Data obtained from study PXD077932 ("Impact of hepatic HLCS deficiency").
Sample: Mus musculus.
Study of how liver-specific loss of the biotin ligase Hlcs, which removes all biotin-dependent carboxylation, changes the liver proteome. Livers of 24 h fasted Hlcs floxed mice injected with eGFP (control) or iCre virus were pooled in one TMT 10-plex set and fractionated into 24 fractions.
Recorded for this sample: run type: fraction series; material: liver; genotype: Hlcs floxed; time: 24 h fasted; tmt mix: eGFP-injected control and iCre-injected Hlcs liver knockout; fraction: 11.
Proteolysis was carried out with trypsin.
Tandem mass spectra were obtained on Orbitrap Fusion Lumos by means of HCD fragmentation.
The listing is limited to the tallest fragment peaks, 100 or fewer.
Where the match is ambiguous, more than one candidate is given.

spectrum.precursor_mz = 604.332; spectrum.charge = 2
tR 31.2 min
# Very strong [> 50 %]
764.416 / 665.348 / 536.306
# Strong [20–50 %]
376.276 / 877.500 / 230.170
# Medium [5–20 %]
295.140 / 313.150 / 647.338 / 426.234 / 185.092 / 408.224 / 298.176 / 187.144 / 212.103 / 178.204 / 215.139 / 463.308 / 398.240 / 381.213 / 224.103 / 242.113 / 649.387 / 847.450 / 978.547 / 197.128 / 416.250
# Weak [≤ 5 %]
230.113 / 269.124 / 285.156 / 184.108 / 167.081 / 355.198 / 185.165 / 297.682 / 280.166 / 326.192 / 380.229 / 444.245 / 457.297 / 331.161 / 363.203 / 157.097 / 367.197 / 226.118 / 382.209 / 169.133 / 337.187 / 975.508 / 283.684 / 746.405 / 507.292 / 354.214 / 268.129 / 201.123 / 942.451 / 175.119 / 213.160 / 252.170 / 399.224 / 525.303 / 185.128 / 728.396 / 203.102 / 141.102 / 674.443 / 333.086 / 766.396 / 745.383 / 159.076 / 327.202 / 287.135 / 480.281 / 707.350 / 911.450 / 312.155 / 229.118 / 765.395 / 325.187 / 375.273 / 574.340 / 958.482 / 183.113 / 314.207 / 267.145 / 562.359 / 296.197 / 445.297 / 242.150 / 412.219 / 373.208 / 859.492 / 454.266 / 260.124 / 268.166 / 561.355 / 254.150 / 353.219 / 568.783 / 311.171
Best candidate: AGTTLVEC(cam)K(tmt)
How sure: 0.99
Modifications: carbamidomethylation on C8 and a TMT 6/10/11-plex tag on K9 | Intensity explained: 69% | Source protein: Probable imidazolonepropionase (Amdhd1, Q9DBA8) | Taxon: Mus musculus | Stretches of unproven order: A1-T3
Peak annotations:
mz,ion
159.076,int(GT)
185.092,int(TT-H2O)
185.165,int(LV-CO)
187.144,int(TL-CO)
197.128,int(TL-H2O)
201.123,int(VE-CO)
203.102,int(TT)
212.103,b3-H2O
213.160,int(LV)
215.139,int(TL)
229.118,int(VE)
230.113,b3
230.170,cleaved tag
242.113,int(GTT-H2O)
260.124,int(GTT)
296.197,int(TLV-H2O)
313.150,b4-H2O
314.207,int(TLV)
331.161,b4
373.208,int(GTTL)
376.276,y1
416.250,a5
426.234,b5-H2O
444.245,b5
525.303,b6-H2O
536.306,y2
647.338,y3-H2O
665.348,y3
746.405,y4-H2O
764.416,y4
859.492,y5-H2O
877.500,y5
978.547,y6